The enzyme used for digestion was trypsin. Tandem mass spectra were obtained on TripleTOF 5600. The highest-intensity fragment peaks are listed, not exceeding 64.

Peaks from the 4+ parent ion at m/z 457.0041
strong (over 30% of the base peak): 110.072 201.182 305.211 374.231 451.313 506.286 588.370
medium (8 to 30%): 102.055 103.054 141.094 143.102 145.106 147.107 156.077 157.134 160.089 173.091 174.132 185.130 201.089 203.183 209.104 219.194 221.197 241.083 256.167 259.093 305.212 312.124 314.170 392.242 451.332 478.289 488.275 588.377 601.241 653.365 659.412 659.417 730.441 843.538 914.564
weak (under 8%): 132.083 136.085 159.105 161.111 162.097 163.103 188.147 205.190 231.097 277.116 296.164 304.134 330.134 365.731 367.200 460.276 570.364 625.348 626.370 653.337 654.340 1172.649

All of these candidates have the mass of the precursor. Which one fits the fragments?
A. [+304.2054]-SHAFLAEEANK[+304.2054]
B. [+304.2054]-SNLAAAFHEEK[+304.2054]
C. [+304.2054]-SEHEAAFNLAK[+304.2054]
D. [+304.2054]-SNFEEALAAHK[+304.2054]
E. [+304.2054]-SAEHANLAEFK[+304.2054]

D; [+304.2054]-SNFEEALAAHK[+304.2054]. The b and y ion matches total 2 for A, 3 for B, 2 for C, 11 for D and 2 for E.

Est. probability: 0.99
Fragment matches: y1 at 451.313; y2 at 588.377; y3 at 659.412; y4 at 730.441; y4++ at 365.731; y5 at 843.538; y6 at 914.564; y8 at 1172.649; b1 at 392.242; b2 at 506.286; b3 at 653.365; y2-H2O at 570.364; b2-H2O at 488.275; a2 at 478.289; internal-EAL at 314.170; E immonium at 102.055; H immonium at 110.072; whole tag at 305.212